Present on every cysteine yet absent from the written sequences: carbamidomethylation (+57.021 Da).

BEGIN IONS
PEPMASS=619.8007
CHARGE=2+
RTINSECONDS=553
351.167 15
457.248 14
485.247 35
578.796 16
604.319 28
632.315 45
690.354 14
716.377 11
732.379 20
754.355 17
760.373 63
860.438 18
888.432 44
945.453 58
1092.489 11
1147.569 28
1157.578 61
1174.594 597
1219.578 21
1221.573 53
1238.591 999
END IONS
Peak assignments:
y_3 +GM(+15.99)K: 351.167
y_6 +FQQ: 754.355
b_4: 485.247
b_5 +F: 632.315
b_6 +Q: 760.373
b_7 +Q: 888.432
b_8 +G: 945.453
b_9 +M(+15.99): 1092.489
y_6-CH4SO: 690.354
a_4: 457.248
a_5: 604.319
a_6: 732.379
a_7: 860.438
precursor: 1238.591
What it could be:
1. (+27.99)-RNSVFQQGM(+15.99)K	30%
2. RNS(+27.99)VFQQGM(+15.99)K	5%
The fragments leave the site open.

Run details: Sample species: Mus musculus. Conditions of this sample: extract: BONCAT-labelled protein enrichment (DBCO beads). Proteolytic enzyme: trypsin. Mass spectrometer used: timsTOF Pro.